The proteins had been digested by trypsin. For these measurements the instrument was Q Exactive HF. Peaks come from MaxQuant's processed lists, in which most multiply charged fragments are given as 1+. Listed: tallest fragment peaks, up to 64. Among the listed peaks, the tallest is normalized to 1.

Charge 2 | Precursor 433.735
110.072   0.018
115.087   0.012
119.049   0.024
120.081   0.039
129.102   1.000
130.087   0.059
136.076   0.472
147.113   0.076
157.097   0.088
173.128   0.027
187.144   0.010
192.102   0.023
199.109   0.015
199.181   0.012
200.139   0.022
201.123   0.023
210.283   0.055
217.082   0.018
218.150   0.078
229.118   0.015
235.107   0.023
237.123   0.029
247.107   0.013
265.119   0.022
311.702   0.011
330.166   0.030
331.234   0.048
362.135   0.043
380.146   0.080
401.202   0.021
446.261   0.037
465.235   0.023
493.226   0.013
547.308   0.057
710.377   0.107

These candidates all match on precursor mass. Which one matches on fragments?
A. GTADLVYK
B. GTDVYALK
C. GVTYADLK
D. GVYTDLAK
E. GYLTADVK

D
b and y ions matched in the spectrum: 1 for A, 2 for B, 4 for C, 7 for D and 1 for E.

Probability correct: 99%
Explained peaks: 147.113: y1 | 218.150: y2 | 331.234: y3 | 446.261: y4 | 547.308: y5 | 710.377: y6 | 157.097: b2 | 130.087: y1-17 | 200.139: y2-18 | 201.123: y2-17 | 129.102: a2 | 217.082: internal TD | 229.118: internal DL | 237.123: internal YT-28 | 247.107: internal YT-18 | 265.119: internal YT | 330.166: internal TDL | 362.135: internal YTD-18 | 380.146: internal YTD | 401.202: internal TDLA | 493.226: internal YTDL | 136.076: imm(Y)